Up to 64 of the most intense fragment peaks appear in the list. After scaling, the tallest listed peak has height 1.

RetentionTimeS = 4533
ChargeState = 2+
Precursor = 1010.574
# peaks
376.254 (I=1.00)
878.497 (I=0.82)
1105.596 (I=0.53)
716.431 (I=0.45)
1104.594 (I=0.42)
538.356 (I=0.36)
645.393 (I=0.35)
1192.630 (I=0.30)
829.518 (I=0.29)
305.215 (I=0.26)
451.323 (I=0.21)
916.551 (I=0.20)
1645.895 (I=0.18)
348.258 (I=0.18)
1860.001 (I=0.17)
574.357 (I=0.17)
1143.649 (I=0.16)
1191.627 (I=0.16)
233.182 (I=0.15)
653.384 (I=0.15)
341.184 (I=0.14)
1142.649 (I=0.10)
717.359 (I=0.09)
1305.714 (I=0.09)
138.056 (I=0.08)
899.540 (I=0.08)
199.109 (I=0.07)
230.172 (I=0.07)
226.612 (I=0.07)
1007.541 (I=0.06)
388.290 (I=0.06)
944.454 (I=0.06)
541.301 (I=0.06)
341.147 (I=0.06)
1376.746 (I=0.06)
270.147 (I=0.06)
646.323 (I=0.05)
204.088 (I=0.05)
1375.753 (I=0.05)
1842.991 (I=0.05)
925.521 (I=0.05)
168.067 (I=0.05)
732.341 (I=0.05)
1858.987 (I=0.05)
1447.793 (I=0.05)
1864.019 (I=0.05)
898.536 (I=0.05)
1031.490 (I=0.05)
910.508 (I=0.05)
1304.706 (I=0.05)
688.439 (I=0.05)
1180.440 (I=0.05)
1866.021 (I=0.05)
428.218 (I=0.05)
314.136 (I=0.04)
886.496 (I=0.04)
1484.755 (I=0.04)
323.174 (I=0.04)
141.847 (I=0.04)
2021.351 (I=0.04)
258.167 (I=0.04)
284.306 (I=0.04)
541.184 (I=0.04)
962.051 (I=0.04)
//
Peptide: [TMTpro]-APTAALSPEPQDSK[TMTpro]
Certainty: 99%
Chemical formula: C76[13C]14H148N18[15N]4O29
Calculated monoisotopic mass: 2019.1134 Da
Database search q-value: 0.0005
Neutral mass: 2019.133 Da
Stretches of unproven order: P2-T3, P10-Q11
Ions assigned: 376.25 (b1), 878.50 (y5), 1105.60 (y7 iso1), 716.43 (b5), 1104.59 (y7), 538.36 (y2), 645.39 (b4), 829.52 (b6), 305.22 (tag ion), 451.32 (y1), 916.55 (b7), 348.26 (a1), 574.36 (b3), 1191.63 (y8), 653.38 (y3), 341.18 (int PTAA), 1142.65 (b9), 199.11 (int PT), 1007.54 (y6), 541.30 (int PTAALS), 341.15 (int PQD), 1376.75 (y10 iso1), 270.15 (int PTA), 1375.75 (y10), 898.54 (b7-H2O), 1304.71 (y9), 688.44 (a5), 314.14 (int SPE)

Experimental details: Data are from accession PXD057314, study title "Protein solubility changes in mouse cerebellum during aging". The sample is from Mus musculus. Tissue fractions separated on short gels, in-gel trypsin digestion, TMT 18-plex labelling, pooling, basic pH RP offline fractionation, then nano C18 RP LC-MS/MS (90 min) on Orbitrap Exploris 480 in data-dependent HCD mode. Experimental condition: run type: fraction series; material: cerebellum; fraction: 64. Protease used: trypsin. Spectra were recorded on Orbitrap Exploris 480 using HCD fragmentation.